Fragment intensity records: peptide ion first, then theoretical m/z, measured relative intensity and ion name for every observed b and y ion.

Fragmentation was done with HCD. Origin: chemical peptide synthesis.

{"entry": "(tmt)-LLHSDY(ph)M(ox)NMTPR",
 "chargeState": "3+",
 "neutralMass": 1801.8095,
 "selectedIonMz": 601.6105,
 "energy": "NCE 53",
 "ms2": [[175.119, 20, "y(1)+"], [272.172, 36, "y(2)+"], [297.202, 15, "b(3)++"], [340.718, 8, "b(4)++"], [343.254, 100, "b(1)+"], [373.219, 5, "y(3)+"], [398.232, 26, "b(5)++"], [456.338, 69, "b(2)+"], [519.747, 5, "b(6)++"], [593.397, 3, "b(3)+"], [795.456, 2, "b(5)+"]]}

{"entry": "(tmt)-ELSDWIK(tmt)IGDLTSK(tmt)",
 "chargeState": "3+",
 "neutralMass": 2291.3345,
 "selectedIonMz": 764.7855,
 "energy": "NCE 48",
 "ms2": [[359.213, 71, "b(1)+"], [376.276, 26, "y(1)+"], [463.308, 23, "y(2)+"], [472.297, 20, "b(2)+"], [559.329, 11, "b(3)+"], [564.355, 15, "y(3)+"], [660.419, 2, "y(8)++"], [665.892, 6, "b(7)++"], [674.356, 100, "b(4)+"], [677.440, 20, "y(4)+"], [716.961, 1, "y(9)++"], [792.466, 3, "y(5)+"], [808.458, 6, "b(10)++"], [810.000, 2, "y(10)++"], [849.488, 13, "y(6)+"], [860.435, 22, "b(5)+"], [962.572, 7, "y(7)+"], [973.519, 10, "b(6)+"]]}

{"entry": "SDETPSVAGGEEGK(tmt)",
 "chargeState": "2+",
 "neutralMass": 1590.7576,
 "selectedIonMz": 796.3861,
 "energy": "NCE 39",
 "ms2": [[203.066, 34, "b(2)+"], [332.109, 19, "b(3)+"], [376.276, 16, "y(1)+"], [433.157, 12, "b(4)+"], [433.297, 45, "y(2)+"], [438.735, 2, "y(7)++"], [562.340, 31, "y(3)+"], [580.311, 10, "y(10)++"], [691.382, 11, "y(4)+"], [748.404, 24, "y(5)+"], [805.425, 84, "y(6)+"], [876.462, 100, "y(7)+"], [975.531, 14, "y(8)+"], [1062.563, 12, "y(9)+"], [1159.616, 30, "y(10)+"]]}

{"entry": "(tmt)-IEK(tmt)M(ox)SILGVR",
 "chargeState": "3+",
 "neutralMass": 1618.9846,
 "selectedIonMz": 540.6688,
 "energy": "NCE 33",
 "ms2": [[175.119, 100, "y(1)+"], [274.187, 2, "y(2)+"], [331.209, 6, "y(3)+"], [343.254, 17, "b(1)+"], [415.281, 11, "b(3)++"], [444.293, 16, "y(4)+"], [472.297, 15, "b(2)+"], [488.799, 9, "b(4)++"], [532.315, 24, "b(5)++"], [557.377, 29, "y(5)+"], [574.855, 20, "y(8)++"], [588.857, 25, "b(6)++"], [639.376, 12, "y(9)++"], [644.409, 8, "y(6)+"], [645.399, 18, "b(7)++"], [673.910, 39, "b(8)++"], [723.444, 22, "b(9)++"]]}